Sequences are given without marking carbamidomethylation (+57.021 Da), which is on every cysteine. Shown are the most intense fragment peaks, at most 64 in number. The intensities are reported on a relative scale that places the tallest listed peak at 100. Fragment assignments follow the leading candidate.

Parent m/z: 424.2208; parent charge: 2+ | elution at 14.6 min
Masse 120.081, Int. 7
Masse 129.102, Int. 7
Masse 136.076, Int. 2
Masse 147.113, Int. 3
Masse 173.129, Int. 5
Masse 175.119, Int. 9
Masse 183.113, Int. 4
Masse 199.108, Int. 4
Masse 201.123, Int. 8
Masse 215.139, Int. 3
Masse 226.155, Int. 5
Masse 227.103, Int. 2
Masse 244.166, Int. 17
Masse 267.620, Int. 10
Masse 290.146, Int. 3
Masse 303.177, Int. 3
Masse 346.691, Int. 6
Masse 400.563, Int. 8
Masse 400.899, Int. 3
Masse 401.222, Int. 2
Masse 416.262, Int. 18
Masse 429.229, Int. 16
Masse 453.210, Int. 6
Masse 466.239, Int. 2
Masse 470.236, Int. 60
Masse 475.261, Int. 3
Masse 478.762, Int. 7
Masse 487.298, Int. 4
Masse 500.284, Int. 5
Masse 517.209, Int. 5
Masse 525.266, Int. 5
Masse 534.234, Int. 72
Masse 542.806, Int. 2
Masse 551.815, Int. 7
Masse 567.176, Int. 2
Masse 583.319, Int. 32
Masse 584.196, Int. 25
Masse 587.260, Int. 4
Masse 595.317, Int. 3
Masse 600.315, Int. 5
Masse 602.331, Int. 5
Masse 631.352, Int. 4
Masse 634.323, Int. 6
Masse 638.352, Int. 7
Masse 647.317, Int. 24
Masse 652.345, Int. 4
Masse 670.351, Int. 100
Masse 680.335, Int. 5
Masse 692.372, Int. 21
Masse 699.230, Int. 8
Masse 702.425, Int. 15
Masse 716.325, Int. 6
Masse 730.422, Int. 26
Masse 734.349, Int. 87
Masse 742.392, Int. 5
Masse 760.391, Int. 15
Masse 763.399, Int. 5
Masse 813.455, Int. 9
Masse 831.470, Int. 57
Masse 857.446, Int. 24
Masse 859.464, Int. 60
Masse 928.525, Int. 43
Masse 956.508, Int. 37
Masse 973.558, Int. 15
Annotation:
- 175.119: y1
- 290.146: y2
- 534.234: y4
- 267.620: y4++
- 647.317: y5
- 734.349: y6
- 201.123: b2
- 470.236: y4-CH4SO
- 517.209: y4-NH3
- 583.319: y5-CH4SO
- 670.351: y6-CH4SO
- 183.113: b2-H2O
- 173.129: a2
Match: ISLPM[+15.9949]DR (fairly confident, 95%)
Modified residues: oxidation on M5
Calculated mass: 846.4269 Da
Share of listed intensity explained: 43%
Backbone bonds with an ion: 5 of 6
Protein: RRM domain-containing protein (PPAR00522_LOCUS21286, A0A7S0VK70)
Protein positions: 273-279
Measured neutral mass: 846.427 Da
Residues whose order the peaks leave open: P4-M5

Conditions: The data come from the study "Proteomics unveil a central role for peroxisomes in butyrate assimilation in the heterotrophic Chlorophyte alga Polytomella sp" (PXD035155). The sample analysed here came from Polytomella sp. SAG 198.80. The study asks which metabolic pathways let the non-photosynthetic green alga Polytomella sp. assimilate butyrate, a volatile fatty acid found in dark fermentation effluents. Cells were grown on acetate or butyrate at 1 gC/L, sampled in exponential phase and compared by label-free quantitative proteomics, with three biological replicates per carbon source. Sample details: strain: SAG 198.80; material: cells; medium: HBP medium with butyrate (1 gC/L); time: exponential growth phase. Digestion of the proteins employed trypsin. Instrument for these spectra: Q Exactive HF.